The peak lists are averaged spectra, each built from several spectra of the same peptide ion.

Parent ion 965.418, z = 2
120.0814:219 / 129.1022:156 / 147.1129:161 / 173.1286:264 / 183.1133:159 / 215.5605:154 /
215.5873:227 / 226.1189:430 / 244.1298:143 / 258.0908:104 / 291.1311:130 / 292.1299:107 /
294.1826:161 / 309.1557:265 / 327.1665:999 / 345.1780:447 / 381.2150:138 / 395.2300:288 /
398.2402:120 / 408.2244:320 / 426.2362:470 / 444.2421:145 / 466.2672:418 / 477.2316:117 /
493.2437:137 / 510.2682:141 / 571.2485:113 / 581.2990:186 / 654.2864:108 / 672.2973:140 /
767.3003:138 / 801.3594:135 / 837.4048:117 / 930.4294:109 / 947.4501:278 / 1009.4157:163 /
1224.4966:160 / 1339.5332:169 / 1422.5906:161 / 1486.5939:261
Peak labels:
m/z 767.3003: y6+
m/z 1009.4157: y9+
m/z 1224.4966: y11+
m/z 1339.5332: y12+
m/z 1486.5939: y13+
m/z 244.1298: b3+
m/z 345.1780: b4+
m/z 444.2421: b5+
m/z 1422.5906: y13-CH4SO+
m/z 226.1189: b3-H2O+
m/z 327.1665: b4-H2O+
m/z 426.2362: b5-H2O+
m/z 120.0814: imm(F)
Leading candidate: GSVTVFDSQGNAHDM[Oxidation]SVY
Confidence: 0.90
Close rivals: -
Molecular formula: C81H120N22O31S
Matched intensity: 45%
Bond coverage: 7 of 17
Source protein: Flagellar hook protein FlgE (flgE, P75937)
Position in protein: 182-199
Protein's organism: Escherichia coli
Residues the ladder does not order: G1-V3, S8-Q9, G10-A12, H13-Y18

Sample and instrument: Organism: Escherichia coli. The fragmentation method was HCD.